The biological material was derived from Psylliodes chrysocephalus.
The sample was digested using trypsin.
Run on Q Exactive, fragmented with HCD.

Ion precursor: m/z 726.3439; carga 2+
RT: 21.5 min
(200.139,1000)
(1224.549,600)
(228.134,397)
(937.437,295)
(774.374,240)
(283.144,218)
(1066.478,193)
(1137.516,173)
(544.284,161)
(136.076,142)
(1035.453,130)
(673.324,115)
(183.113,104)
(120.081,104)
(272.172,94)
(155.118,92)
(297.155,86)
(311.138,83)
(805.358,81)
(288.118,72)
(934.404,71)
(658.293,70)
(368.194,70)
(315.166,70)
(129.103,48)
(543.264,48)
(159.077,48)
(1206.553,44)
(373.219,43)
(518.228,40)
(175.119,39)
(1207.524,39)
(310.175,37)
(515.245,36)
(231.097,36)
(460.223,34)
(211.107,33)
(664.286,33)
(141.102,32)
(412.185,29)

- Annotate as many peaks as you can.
  175.119  y1 +R
272.172  y2 +P
373.219  y3 +T
544.284  y5 +GN
673.324  y6 +E
774.374  y7 +T
937.437  y8 +Y
1066.478  y9 +E
1137.516  y10 +A
1224.549  y11 +S
228.134  b2 +NI
315.166  b3 +S
515.245  b5 +AE
1207.524  y11-NH3
211.107  b2-NH3
297.155  b3-H2O
368.194  b4-H2O
200.139  a2
159.077  int SA
231.097  int TE
288.118  int SAE
136.076  imm. Y

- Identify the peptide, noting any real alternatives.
  NISAEYTEGNTPR
Certainty: firm
Competing matches: none in contention

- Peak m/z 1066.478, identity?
  m/z 1066.478 is due to y9, that is, the last 9 residues (EYTEGNTPR), charge 1+.